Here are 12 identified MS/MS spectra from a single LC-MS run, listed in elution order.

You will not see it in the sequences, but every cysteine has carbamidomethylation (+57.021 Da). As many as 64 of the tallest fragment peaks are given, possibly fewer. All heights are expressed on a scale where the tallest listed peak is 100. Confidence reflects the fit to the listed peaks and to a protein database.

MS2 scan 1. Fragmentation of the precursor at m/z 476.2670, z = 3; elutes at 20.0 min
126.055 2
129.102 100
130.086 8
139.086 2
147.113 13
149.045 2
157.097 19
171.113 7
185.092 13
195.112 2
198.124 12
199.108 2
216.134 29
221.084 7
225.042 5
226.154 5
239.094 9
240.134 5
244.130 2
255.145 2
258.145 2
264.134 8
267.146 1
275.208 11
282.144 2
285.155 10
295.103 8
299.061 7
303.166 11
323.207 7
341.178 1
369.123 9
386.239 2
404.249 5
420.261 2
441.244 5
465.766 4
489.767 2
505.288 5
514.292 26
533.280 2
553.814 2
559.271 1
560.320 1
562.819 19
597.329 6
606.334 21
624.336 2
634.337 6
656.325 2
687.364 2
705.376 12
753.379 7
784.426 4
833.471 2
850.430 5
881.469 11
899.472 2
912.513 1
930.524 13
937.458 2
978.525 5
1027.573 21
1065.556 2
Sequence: SKSPPPKATEEKK (prob. 99%)
Protein match: Regulation of nuclear pre-mRNA domain-containing protein 1B (RPRD1B, Q9NQG5) | Location: 132-144 | Measured neutral mass: 1425.779 Da
Peak annotations: 147.11 [y1 +K], 275.21 [y2 +K], 404.25 [y3 +E], 267.15 [y4++ +E], 634.34 [y5 +T], 705.38 [y6 +A], 833.47 [y7 +K], 930.52 [y8 +P], 465.77 [y8++], 1027.57 [y9 +P], 514.29 [y9++], 562.82 [y10++ +P], 606.33 [y11++ +S], 216.13 [b2 +SK], 303.17 [b3 +S], 129.10 [y1-H2O], 130.09 [y1-NH3], 386.24 [y3-H2O], 258.15 [y4-H2O++], 687.36 [y6-H2O], 912.51 [y8-H2O], 505.29 [y9-H2O++], 553.81 [y10-H2O++], 597.33 [y11-H2O++], 198.12 [b2-H2O], 199.11 [b2-NH3], 285.16 [b3-H2O], 240.13 [b5-H2O++], 157.10 [internal SP-CO], 185.09 [internal SP], 195.11 [internal PP], 226.15 [internal PK], 264.13 [internal SPP-H2O], 282.14 [internal SPP], 323.21 [internal PPK], 420.26 [internal PPPK], 624.34 [internal PPKATE], 656.33 [internal PKATEE]

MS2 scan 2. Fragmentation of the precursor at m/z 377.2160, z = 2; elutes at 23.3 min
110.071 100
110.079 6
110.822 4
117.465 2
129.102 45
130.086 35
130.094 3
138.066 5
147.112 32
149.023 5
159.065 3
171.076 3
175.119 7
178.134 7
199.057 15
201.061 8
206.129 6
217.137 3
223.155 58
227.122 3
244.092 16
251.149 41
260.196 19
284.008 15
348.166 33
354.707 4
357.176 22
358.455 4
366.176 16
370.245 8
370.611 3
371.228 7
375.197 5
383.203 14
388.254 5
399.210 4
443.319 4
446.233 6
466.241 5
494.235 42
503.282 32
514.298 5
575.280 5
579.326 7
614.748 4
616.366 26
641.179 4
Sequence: HIDQLK (prob. 95%)
Measured neutral mass: 752.417 Da
Peak annotations: 147.11 [y1 +K], 260.20 [y2 +L], 388.25 [y3 +Q], 503.28 [y4 +D], 616.37 [y5 +I], 251.15 [b2 +HI], 366.18 [b3 +D], 494.24 [b4 +Q], 129.10 [y1-H2O], 130.09 [y1-NH3], 370.25 [y3-H2O], 371.23 [y3-NH3], 348.17 [b3-H2O], 223.16 [a2], 466.24 [a4], 244.09 [internal DQ], 357.18 [internal IDQ], 110.07 [H immonium]

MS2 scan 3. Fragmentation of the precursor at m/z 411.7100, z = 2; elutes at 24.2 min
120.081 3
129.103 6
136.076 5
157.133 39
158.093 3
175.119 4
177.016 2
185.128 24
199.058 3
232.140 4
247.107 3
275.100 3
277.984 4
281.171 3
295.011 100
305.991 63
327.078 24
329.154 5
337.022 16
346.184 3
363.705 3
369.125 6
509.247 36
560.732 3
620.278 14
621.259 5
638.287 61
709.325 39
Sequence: LAEYNGR (prob. 99%)
Protein match: Regulation of nuclear pre-mRNA domain-containing protein 1B (RPRD1B, Q9NQG5) | Location: 237-243 | Measured neutral mass: 821.405 Da
Peak annotations: 175.12 [y1 +R], 232.14 [y2 +G], 346.18 [y3 +N], 509.25 [y4 +Y], 638.29 [y5 +E], 709.33 [y6 +A], 185.13 [b2 +LA], 158.09 [y1-NH3], 329.15 [y3-NH3], 620.28 [y5-H2O], 621.26 [y5-NH3], 157.13 [a2], 136.08 [Y immonium]

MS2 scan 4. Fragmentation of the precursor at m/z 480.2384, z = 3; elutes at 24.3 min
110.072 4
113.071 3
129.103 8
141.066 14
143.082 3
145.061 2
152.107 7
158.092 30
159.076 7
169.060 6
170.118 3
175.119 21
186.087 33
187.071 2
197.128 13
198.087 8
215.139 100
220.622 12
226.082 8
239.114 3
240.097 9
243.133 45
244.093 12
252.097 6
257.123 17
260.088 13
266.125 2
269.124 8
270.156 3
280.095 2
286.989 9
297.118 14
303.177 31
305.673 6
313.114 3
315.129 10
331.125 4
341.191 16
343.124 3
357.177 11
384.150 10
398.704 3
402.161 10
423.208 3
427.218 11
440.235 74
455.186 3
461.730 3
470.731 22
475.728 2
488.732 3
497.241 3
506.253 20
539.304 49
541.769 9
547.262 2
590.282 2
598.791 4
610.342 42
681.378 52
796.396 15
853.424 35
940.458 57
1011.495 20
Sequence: LENAASGDAAVHQR (prob. 99%)
Protein match: Regulation of nuclear pre-mRNA domain-containing protein 1A (RPRD1A, Q96P16) | Location: 173-186 | Measured neutral mass: 1437.693 Da
Peak annotations: 175.12 [y1 +R], 303.18 [y2 +Q], 440.24 [y3 +H], 220.62 [y3++], 539.30 [y4 +V], 270.16 [y4++], 610.34 [y5 +A], 305.67 [y5++], 681.38 [y6 +A], 341.19 [y6++], 398.70 [y7++ +D], 853.42 [y8 +G], 427.22 [y8++], 940.46 [y9 +S], 470.73 [y9++], 1011.50 [y10 +A], 506.25 [y10++], 541.77 [y11++ +A], 598.79 [y12++ +N], 243.13 [b2 +LE], 357.18 [b3 +N], 158.09 [y1-NH3], 423.21 [y3-NH3], 461.73 [y9-H2O++], 497.24 [y10-H2O++], 590.28 [y12-NH3++], 215.14 [a2], 141.07 [internal AS-H2O], 143.08 [internal AA], 145.06 [internal SG], 159.08 [internal AS], 186.09 [internal NA], 187.07 [internal DA], 226.08 [internal EN-H2O], 244.09 [internal EN], 257.12 [internal NAA], 260.09 [internal SGD], 266.13 [internal HQ], 297.12 [internal ENA-H2O], 315.13 [internal ENA], 331.13 [internal ASGD], 110.07 [H immonium]

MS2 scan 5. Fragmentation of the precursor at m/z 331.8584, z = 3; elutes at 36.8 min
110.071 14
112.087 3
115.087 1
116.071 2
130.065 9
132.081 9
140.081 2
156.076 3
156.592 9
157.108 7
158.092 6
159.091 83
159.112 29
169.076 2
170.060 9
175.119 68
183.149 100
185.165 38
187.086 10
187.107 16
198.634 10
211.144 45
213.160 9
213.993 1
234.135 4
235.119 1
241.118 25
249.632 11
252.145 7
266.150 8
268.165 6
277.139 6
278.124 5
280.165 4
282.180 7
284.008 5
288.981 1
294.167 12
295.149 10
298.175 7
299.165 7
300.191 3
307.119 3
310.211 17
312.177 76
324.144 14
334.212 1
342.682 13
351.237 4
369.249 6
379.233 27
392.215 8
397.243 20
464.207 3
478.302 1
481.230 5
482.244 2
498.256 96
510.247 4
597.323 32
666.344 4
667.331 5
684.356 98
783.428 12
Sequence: PIVSVWHR (prob. 99%)
Protein match: Regulation of nuclear pre-mRNA domain-containing protein 1B (RPRD1B, Q9NQG5) | Location: 39-46 | Measured neutral mass: 992.553 Da
Peak annotations: 175.12 [y1 +R], 312.18 [y2 +H], 156.59 [y2++], 498.26 [y3 +W], 249.63 [y3++], 597.32 [y4 +V], 299.17 [y4++], 684.36 [y5 +S], 342.68 [y5++], 783.43 [y6 +V], 392.22 [y6++], 211.14 [b2 +PI], 310.21 [b3 +V], 397.24 [b4 +S], 157.11 [y1-H2O], 158.09 [y1-NH3], 294.17 [y2-H2O], 295.15 [y2-NH3], 481.23 [y3-NH3], 241.12 [y3-NH3++], 666.34 [y5-H2O], 667.33 [y5-NH3], 379.23 [b4-H2O], 478.30 [b5-H2O], 183.15 [a2], 369.25 [a4], 159.11 [internal VS-CO], 185.17 [internal IV-CO], 187.11 [internal VS], 213.16 [internal IV], 282.18 [internal IVS-H2O], 300.19 [internal IVS], 324.14 [internal WH], 510.25 [internal SVWH], 110.07 [H immonium], 112.09 [R-NH3 immonium], 159.09 [W immonium]

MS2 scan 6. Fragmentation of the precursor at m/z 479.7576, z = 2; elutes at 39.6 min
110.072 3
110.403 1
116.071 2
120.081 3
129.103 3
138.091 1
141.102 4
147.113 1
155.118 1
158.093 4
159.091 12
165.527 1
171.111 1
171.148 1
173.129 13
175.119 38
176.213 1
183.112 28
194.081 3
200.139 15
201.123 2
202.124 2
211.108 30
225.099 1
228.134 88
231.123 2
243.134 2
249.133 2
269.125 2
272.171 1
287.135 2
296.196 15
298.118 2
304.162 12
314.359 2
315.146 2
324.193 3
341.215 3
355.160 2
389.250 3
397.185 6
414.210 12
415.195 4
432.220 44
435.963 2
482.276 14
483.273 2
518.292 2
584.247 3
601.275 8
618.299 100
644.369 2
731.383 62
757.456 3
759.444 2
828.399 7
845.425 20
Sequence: LNIWQER (prob. 99%)
Protein match: Regulation of nuclear pre-mRNA domain-containing protein 1B (RPRD1B, Q9NQG5) | Location: 108-114 | Measured neutral mass: 957.501 Da
Peak annotations: 175.12 [y1 +R], 304.16 [y2 +E], 432.22 [y3 +Q], 618.30 [y4 +W], 731.38 [y5 +I], 845.43 [y6 +N], 228.13 [b2 +LN], 341.22 [b3 +I], 158.09 [y1-NH3], 287.14 [y2-NH3], 414.21 [y3-H2O], 415.20 [y3-NH3], 601.28 [y4-NH3], 828.40 [y6-NH3], 211.11 [b2-NH3], 324.19 [b3-NH3], 200.14 [a2], 315.15 [internal WQ], 159.09 [W immonium]

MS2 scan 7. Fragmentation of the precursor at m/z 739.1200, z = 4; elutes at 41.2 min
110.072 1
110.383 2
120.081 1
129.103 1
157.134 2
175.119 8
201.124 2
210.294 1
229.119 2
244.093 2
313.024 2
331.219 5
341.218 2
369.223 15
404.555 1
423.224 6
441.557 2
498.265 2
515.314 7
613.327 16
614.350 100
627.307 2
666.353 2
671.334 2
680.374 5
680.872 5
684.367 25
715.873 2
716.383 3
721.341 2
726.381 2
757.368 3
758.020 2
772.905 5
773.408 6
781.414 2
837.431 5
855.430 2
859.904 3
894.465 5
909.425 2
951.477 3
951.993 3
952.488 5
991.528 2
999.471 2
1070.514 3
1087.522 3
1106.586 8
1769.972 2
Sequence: RIVEDAPPIDLQAEAQHASGEVEEPPR (prob. 90%)
Protein match: DNA-directed RNA polymerase II subunit RPB2 (POLR2B, P30876) | Location: 57-83 | Measured neutral mass: 2952.451 Da
Peak annotations: 175.12 [y1 +R], 369.22 [y3 +PP], 498.27 [y4 +E], 627.31 [y5 +E], 726.38 [y6 +V], 855.43 [y7 +E], 999.47 [y9 +SG], 1070.51 [y10 +A], 757.37 [y21+++], 613.33 [b5], 684.37 [b6 +A], 781.41 [b7 +P], 1106.59 [b10 +PID], 666.35 [b6-H2O], 423.22 [internal PPID], 110.07 [H immonium]

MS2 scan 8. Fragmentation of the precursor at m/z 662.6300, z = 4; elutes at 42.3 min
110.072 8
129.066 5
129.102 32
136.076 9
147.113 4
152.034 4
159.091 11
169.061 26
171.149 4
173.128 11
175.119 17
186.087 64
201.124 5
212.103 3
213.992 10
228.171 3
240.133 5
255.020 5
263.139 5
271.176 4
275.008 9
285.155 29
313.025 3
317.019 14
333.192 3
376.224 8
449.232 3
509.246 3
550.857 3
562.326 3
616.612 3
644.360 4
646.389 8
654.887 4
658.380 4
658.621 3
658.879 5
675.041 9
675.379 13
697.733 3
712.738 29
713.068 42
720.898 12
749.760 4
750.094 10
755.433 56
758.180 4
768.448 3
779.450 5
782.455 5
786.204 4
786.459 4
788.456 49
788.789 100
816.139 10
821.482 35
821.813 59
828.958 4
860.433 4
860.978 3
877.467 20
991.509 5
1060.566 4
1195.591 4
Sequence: GQVVKIIRPSETAGRYITYRLVQ (prob. 90%)
Protein match: DNA-directed RNA polymerases I, II, and III subunit RPABC1 (POLR2E, P19388) | Location: 188-210 | Measured neutral mass: 2646.491 Da
Peak annotations: 779.45 [y6], 720.90 [y12++], 877.47 [y15++ +PSE], 675.04 [y17+++ +IR], 712.74 [y18+++ +I], 755.43 [y19+++ +K], 788.46 [y20+++ +V], 821.48 [y21+++ +V], 186.09 [b2 +GQ], 285.16 [b3 +V], 654.89 [b12++], 129.07 [y1-H2O], 169.06 [b2-NH3], 658.38 [parent-NH3++++], 228.17 [internal VK], 136.08 [Y immonium], 675.38 [y17+++ iso1], 713.07 [y18+++ iso1], 788.79 [y20+++ iso1], 821.81 [y21+++ iso1]

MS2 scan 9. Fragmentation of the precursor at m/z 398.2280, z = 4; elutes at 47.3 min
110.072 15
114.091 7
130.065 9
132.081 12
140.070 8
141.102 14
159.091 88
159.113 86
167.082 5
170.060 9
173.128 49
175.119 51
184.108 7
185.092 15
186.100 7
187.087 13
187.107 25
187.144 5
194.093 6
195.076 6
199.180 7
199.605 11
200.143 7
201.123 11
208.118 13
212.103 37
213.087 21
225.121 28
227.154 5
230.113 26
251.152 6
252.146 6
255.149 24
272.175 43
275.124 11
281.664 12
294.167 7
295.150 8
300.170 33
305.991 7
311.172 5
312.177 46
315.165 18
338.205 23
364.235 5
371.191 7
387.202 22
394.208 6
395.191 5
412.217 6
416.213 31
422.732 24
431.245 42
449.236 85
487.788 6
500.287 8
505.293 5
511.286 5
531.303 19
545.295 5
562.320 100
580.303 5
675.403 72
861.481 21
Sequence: SVQTLSLWLIHHR (prob. 99%)
Measured neutral mass: 1588.883 Da
Peak annotations: 175.12 [y1 +R], 312.18 [y2 +H], 449.24 [y3 +H], 225.12 [y3++], 562.32 [y4 +I], 281.66 [y4++], 675.40 [y5 +L], 338.21 [y5++], 861.48 [y6 +W], 431.25 [y6++], 487.79 [y7++ +L], 531.30 [y8++ +S], 187.11 [b2 +SV], 315.17 [b3 +Q], 416.21 [b4 +T], 294.17 [y2-H2O], 295.15 [y2-NH3], 545.30 [y4-NH3], 422.73 [y6-NH3++], 511.29 [b5-H2O], 159.11 [a2], 173.13 [internal LS-CO], 201.12 [internal LS], 212.10 [internal QT-H2O], 230.11 [internal QT], 251.15 [internal IH], 272.18 [internal LW-CO], 275.12 [internal HH], 300.17 [internal LW], 364.24 [internal LIH], 387.20 [internal SLW], 500.29 [internal LSLW], 110.07 [H immonium], 159.09 [W immonium]

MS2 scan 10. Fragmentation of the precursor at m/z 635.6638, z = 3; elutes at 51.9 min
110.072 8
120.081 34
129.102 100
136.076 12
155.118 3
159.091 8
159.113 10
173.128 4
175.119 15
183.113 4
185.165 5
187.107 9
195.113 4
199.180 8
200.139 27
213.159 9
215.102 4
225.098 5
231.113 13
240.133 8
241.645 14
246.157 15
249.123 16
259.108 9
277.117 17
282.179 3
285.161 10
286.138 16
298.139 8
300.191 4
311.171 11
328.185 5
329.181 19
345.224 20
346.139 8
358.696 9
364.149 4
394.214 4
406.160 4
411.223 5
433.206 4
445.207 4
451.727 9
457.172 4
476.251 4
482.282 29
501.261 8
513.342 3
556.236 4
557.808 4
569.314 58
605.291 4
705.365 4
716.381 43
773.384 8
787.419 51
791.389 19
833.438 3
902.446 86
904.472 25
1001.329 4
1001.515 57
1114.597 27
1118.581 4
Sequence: (+43.01)-REFESVLVDAFSHVAR (prob. 90%)
Protein match: Regulation of nuclear pre-mRNA domain-containing protein 1B (RPRD1B, Q9NQG5) | Location: 79-94 | Measured neutral mass: 1903.970 Da
Peak annotations: 175.12 [y1 +R], 246.16 [y2 +A], 345.22 [y3 +V], 482.28 [y4 +H], 241.65 [y4++], 569.31 [y5 +S], 285.16 [y5++], 716.38 [y6 +F], 358.70 [y6++], 787.42 [y7 +A], 394.21 [y7++], 902.45 [y8 +D], 451.73 [y8++], 1001.52 [y9 +V], 501.26 [y9++], 1114.60 [y10 +L], 557.81 [y10++], 159.11 [internal SV-CO], 185.17 [internal VL-CO], 187.11 [internal SV], 213.16 [internal VL], 215.10 [internal VD], 225.10 [internal SH], 249.12 [internal EF-CO], 259.11 [internal EF-H2O], 277.12 [internal EF], 282.18 [internal SVL-H2O], 286.14 [internal VDA], 300.19 [internal SVL], 328.19 [internal LVD], 346.14 [internal FES-H2O], 364.15 [internal FES], 406.16 [internal EFE], 433.21 [internal VDAF], 110.07 [H immonium], 120.08 [F immonium]

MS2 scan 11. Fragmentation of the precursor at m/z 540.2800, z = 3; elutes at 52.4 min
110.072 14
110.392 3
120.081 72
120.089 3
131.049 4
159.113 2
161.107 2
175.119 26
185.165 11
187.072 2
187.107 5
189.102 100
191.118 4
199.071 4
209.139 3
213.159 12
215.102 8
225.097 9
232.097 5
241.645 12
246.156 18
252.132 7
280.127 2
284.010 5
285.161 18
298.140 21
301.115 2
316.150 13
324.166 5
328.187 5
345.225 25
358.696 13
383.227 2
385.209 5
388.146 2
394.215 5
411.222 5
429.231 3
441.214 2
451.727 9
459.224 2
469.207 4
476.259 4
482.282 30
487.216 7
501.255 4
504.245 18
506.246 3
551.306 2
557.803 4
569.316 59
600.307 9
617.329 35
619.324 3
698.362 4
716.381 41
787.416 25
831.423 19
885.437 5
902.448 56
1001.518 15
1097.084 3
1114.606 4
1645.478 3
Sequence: (+42.01)-FESVLVDAFSHVAR (prob. 99%)
Protein match: Regulation of nuclear pre-mRNA domain-containing protein 1B (RPRD1B, Q9NQG5) | Location: 81-94 | Measured neutral mass: 1617.818 Da
Peak annotations: 175.12 [y1 +R], 246.16 [y2 +A], 345.23 [y3 +V], 482.28 [y4 +H], 241.65 [y4++], 569.32 [y5 +S], 285.16 [y5++], 716.38 [y6 +F], 358.70 [y6++], 787.42 [y7 +A], 394.22 [y7++], 902.45 [y8 +D], 451.73 [y8++], 1001.52 [y9 +V], 501.26 [y9++], 1114.61 [y10 +L], 557.80 [y10++], 551.31 [y5-H2O], 385.21 [y7-H2O++], 301.12 [b2-H2O], 388.15 [b3-H2O], 487.22 [b4-H2O], 600.31 [b5-H2O], 885.44 [b8-H2O], 159.11 [internal SV-CO], 185.17 [internal VL-CO], 187.07 [internal DA], 187.11 [internal SV], 213.16 [internal VL], 215.10 [internal VD], 225.10 [internal SH], 298.14 [internal ESV-H2O], 316.15 [internal ESV], 324.17 [internal SHV], 328.19 [internal LVD], 429.23 [internal ESVL], 110.07 [H immonium], 120.08 [F immonium]

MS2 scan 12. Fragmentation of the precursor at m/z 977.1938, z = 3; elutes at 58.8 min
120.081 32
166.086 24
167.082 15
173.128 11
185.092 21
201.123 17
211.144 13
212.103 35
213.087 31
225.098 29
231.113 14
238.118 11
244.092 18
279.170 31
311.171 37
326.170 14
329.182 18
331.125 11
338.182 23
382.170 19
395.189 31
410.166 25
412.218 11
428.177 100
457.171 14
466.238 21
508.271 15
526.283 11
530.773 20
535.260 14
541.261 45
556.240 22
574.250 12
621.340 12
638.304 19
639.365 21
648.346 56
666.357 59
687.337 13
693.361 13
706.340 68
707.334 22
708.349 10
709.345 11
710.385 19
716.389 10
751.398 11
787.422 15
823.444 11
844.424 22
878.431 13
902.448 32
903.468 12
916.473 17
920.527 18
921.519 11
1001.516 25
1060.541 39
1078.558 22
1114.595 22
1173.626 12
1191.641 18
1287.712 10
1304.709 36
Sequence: SHIQSLPDLSLLPNVTGGLAPLPSAGDLF (prob. 90%)
Protein match: Regulation of nuclear pre-mRNA domain-containing protein 1B (RPRD1B, Q9NQG5) | Location: 295-323 | Measured neutral mass: 2928.560 Da
Peak annotations: 166.09 [y1 +F], 279.17 [y2 +L], 706.34 [y7], 916.47 [y9 +PL], 225.10 [b2 +SH], 338.18 [b3 +I], 466.24 [b4 +Q], 666.36 [b6 +SL], 878.43 [b8 +PD], 1078.56 [b10 +LS], 1191.64 [b11 +L], 1304.71 [b12 +L], 535.26 [b5-H2O], 648.35 [b6-H2O], 1060.54 [b10-H2O], 530.77 [b10-H2O++], 1173.63 [b11-H2O], 1287.71 [b12-NH3], 244.09 [internal AGD], 311.17 [internal PNV], 326.17 [internal LPD], 329.18 [internal IQS], 331.13 [internal SAGD], 412.22 [internal PNVT], 428.18 [internal PSAGD], 526.28 [internal PDLSL], 541.26 [internal PSAGDL], 120.08 [F immonium]

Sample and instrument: The biological source of the sample is Homo sapiens. Dissociation method: HCD.